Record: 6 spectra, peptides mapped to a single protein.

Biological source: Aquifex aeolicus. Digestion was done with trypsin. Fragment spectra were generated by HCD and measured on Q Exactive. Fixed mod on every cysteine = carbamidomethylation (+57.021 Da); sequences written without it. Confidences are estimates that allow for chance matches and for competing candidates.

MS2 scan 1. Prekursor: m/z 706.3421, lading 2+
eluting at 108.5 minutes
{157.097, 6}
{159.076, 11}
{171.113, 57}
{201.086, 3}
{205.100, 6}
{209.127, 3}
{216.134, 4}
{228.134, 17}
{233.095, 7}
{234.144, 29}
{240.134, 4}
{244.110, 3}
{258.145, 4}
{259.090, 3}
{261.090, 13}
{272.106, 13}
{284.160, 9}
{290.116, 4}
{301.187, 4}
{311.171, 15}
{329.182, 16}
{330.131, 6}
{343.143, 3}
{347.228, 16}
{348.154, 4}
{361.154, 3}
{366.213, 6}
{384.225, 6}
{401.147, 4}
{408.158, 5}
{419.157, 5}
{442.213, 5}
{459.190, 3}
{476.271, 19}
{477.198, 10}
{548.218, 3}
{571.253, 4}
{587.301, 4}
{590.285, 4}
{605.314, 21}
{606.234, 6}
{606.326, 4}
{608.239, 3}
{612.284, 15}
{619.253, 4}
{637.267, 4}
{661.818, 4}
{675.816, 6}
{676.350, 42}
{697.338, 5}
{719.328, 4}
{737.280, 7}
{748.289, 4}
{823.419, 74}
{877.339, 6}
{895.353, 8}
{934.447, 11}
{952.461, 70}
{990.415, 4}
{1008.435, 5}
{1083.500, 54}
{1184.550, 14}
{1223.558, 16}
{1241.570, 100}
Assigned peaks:
m/z 234.144: y2
m/z 347.228: y3
m/z 476.271: y4
m/z 605.314: y5
m/z 676.350: y6
m/z 823.419: y7
m/z 952.461: y8
m/z 1083.500: y9
m/z 1184.550: y10
m/z 1241.570: y11
m/z 171.113: b2
m/z 228.134: b3
m/z 329.182: b4
m/z 216.134: y2-H2O
m/z 587.301: y5-H2O
m/z 934.447: y8-H2O
m/z 1223.558: y11-H2O
m/z 612.284: y11-H2O 2+
m/z 661.818: y12-H2O 2+
m/z 311.171: b4-H2O
m/z 442.213: b5-H2O
m/z 571.253: b6-H2O
m/z 301.187: a4
m/z 697.338: prec-H2O 2+
m/z 157.097: VG internal
m/z 159.076: GT internal
m/z 201.086: AE internal
m/z 205.100: TM-CO internal
m/z 233.095: TM internal
m/z 240.134: VGT-H2O internal
m/z 258.145: VGT internal
m/z 259.090: EE internal
m/z 261.090: ME internal
m/z 272.106: GTM-H2O internal
m/z 290.116: GTM internal
m/z 330.131: AEE internal
m/z 348.154: EFA internal
m/z 408.158: MEF internal
m/z 419.157: GTME internal
m/z 477.198: EFAE internal
Rank 1: AVGTMEFAEEISK (confidence 0.99)

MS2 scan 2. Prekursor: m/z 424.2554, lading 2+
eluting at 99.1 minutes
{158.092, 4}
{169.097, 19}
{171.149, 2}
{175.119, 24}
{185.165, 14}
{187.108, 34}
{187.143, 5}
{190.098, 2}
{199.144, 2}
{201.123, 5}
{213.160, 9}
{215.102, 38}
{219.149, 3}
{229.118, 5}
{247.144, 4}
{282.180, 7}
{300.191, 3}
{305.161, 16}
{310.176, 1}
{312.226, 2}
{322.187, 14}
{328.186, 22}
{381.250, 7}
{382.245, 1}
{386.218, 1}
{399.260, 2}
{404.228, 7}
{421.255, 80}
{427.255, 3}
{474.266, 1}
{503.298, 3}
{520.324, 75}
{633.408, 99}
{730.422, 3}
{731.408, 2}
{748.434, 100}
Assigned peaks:
m/z 175.119: y1
m/z 322.187: y2
m/z 421.255: y3
m/z 520.324: y4
m/z 633.408: y5
m/z 748.434: y6
m/z 215.102: b2
m/z 328.186: b3
m/z 427.255: b4
m/z 158.092: y1-NH3
m/z 305.161: y2-NH3
m/z 404.228: y3-NH3
m/z 503.298: y4-NH3
m/z 730.422: y6-H2O
m/z 731.408: y6-NH3
m/z 310.176: b3-H2O
m/z 187.108: a2
m/z 300.191: a3
m/z 399.260: a4
m/z 171.149: VV-CO internal
m/z 185.165: LV-CO internal
m/z 199.144: VV internal
m/z 201.123: DL-CO internal
m/z 213.160: LV internal
m/z 219.149: VF-CO internal
m/z 229.118: DL internal
m/z 247.144: VF internal
m/z 312.226: LVV internal
Rank 1: VDLVVFR (confidence 0.99)

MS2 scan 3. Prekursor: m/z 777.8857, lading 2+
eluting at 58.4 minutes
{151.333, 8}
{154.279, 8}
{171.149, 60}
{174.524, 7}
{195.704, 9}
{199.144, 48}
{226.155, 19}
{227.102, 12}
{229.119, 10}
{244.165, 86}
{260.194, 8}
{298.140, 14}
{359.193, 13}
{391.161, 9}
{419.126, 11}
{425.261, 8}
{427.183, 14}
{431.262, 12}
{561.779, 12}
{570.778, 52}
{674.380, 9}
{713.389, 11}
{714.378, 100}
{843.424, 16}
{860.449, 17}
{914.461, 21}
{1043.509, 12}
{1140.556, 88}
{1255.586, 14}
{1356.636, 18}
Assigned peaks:
m/z 431.262: y4
m/z 714.378: y7
m/z 843.424: y8
m/z 914.461: y9
m/z 1043.509: y10
m/z 1140.556: y11
m/z 570.778: y11 2+
m/z 1255.586: y12
m/z 1356.636: y13
m/z 199.144: b2
m/z 561.779: y11-H2O 2+
m/z 171.149: a2
m/z 227.102: PE internal
m/z 298.140: PEA internal
m/z 427.183: PEAE internal
Rank 1: VVTDPEAEPGEGQVK (confidence 0.99)

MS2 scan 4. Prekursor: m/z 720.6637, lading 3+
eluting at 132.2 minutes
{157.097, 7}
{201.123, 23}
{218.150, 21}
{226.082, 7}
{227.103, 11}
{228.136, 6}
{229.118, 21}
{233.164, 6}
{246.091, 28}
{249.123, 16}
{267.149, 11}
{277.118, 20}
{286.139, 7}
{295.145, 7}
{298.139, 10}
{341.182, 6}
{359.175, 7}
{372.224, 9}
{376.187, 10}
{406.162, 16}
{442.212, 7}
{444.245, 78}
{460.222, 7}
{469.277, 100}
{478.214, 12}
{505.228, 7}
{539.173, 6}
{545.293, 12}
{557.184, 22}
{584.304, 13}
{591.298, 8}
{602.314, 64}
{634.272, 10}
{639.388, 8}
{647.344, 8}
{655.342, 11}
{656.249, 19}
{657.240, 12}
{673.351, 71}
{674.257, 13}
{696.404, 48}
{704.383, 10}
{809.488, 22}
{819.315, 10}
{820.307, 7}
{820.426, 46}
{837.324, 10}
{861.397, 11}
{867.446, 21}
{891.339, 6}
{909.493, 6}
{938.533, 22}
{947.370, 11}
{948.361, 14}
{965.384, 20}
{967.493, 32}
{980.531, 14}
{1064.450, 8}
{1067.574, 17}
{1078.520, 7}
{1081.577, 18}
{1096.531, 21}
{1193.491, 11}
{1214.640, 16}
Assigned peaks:
m/z 218.150: y2
m/z 444.245: y4
m/z 545.293: y5
m/z 602.314: y6
m/z 673.351: y7
m/z 820.426: y8
m/z 967.493: y9
m/z 1096.531: y10
m/z 674.257: b6
m/z 837.324: b7
m/z 965.384: b9
m/z 1064.450: b10
m/z 1193.491: b11
m/z 201.123: y2-NH3
m/z 584.304: y6-H2O
m/z 655.342: y7-H2O
m/z 1078.520: y10-H2O
m/z 226.082: b2-H2O
m/z 557.184: b5-H2O
m/z 656.249: b6-H2O
m/z 657.240: b6-NH3
m/z 819.315: b7-H2O
m/z 820.307: b7-NH3
m/z 891.339: b8-NH3
m/z 947.370: b9-H2O
m/z 948.361: b9-NH3
m/z 157.097: GV internal
m/z 227.103: PE internal
m/z 228.136: AGV internal
m/z 229.118: VE internal
m/z 249.123: EF-CO internal
m/z 267.149: FF-CO internal
m/z 277.118: EF internal
m/z 286.139: GVE internal
m/z 295.145: FF internal
m/z 298.139: PEA internal
m/z 376.187: VEF internal
Rank 1: ENTDDVYAGVEFFAGTPEAK (confidence 0.99)

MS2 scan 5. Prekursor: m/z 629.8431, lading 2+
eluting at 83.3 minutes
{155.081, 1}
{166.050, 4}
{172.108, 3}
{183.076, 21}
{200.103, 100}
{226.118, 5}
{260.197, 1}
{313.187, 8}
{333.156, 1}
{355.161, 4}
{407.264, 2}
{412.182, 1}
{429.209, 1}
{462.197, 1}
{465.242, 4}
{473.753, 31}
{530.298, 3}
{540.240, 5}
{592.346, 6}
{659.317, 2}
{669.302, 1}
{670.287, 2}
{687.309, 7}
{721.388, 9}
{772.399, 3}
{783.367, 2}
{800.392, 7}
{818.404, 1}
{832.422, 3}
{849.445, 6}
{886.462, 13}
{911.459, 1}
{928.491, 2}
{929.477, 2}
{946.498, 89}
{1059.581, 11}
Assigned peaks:
m/z 260.197: y2
m/z 407.264: y3
m/z 592.346: y5
m/z 721.388: y6
m/z 849.445: y7
m/z 946.498: y8
m/z 473.753: y8 2+
m/z 1059.581: y9
m/z 530.298: y9 2+
m/z 200.103: b2
m/z 313.187: b3
m/z 832.422: y7-NH3
m/z 928.491: y8-H2O
m/z 929.477: y8-NH3
m/z 465.242: y8-NH3 2+
m/z 183.076: b2-NH3
m/z 172.108: a2
m/z 226.118: PQ internal
m/z 333.156: GQF internal
m/z 355.161: PQE internal
m/z 412.182: PQEG internal
m/z 462.197: EGQF internal
m/z 540.240: PQEGQ internal
m/z 687.309: PQEGQF internal
Rank 1: AQIPQEGQFIK (confidence 0.99)

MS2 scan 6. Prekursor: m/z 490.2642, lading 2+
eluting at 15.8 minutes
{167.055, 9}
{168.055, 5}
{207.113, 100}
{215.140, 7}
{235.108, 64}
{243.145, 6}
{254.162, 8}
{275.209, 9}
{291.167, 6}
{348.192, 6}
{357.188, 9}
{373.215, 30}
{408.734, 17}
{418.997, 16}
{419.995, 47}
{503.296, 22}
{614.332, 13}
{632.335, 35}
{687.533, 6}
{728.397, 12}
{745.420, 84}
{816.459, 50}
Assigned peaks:
m/z 275.209: y2
m/z 503.296: y4
m/z 632.335: y5
m/z 745.420: y6
m/z 373.215: y6 2+
m/z 816.459: y7
m/z 408.734: y7 2+
m/z 235.108: b2
m/z 348.192: b3
m/z 614.332: y5-H2O
m/z 728.397: y6-NH3
m/z 207.113: a2
m/z 243.145: NK internal
m/z 357.188: NNK internal
Rank 1: YALENNKK (confidence 0.99)

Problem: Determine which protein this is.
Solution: Isocitrate dehydrogenase [NADP] (icd, O67480).

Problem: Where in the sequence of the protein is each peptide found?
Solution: AQIPQEGQFIK (16-26), VDLVVFR (156-162), ENTDDVYAGVEFFAGTPEAK (163-182), YALENNKK (225-232), VVTDPEAEPGEGQVK (267-281), AVGTMEFAEEISK (411-423).

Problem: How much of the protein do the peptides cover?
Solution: Coverage by residue: 74 of 426 (17%).